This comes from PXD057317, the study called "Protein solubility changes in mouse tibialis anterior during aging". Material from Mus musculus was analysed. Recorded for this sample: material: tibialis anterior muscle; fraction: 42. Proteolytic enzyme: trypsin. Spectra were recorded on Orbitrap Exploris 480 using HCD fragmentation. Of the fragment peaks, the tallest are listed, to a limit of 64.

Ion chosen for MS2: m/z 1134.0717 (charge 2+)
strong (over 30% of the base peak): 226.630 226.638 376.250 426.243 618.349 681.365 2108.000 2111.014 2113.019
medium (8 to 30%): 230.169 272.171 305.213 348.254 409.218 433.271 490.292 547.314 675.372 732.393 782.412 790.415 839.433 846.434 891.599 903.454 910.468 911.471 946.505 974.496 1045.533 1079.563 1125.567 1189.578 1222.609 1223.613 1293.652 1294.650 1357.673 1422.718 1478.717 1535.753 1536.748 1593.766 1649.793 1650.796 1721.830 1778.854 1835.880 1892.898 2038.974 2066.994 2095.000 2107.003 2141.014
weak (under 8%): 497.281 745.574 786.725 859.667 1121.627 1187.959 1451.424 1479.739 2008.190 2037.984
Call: (tmtpro)-AGGGAGGGGGAASGPAAGTPSAPGPR
Confidence: 99%
PTMs: a TMTpro tag on the N-terminus; Molecular formula: C87[13C]7H152N30[15N]2O33; Theoretical neutral mass: 2266.1375 Da; Share of listed intensity explained: 43%; Backbone bonds with an ion: 20 of 25; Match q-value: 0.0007; Source protein: Y box protein 2 (Ybx2, B2RUF0); Location: 40-65; Species: Mus musculus; Observed mass: 2266.129 Da
Fragment matches: 272.17 = y2, 305.21 = tag ion, 348.25 = a1, 376.25 = b1, 409.22 = y4-NH3, 426.24 = y4, 433.27 = b2, 490.29 = b3, 497.28 = y5, 547.31 = b4, 618.35 = b5, 675.37 = b6, 681.37 = y7, 732.39 = b7, 782.41 = y8, 839.43 = y9, 846.43 = b9, 903.45 = b10, 910.47 = y10, 946.51 = a11, 974.50 = b11, 1045.53 = b12, 1125.57 = precursor-NH3(2+), 1189.58 = b14, 1222.61 = y14, 1293.65 = y15, 1294.65 = y15 iso1, 1357.67 = b16, 1478.72 = y18, 1479.74 = y18 iso1, 1535.75 = y19, 1536.75 = y19 iso1, 1649.79 = y21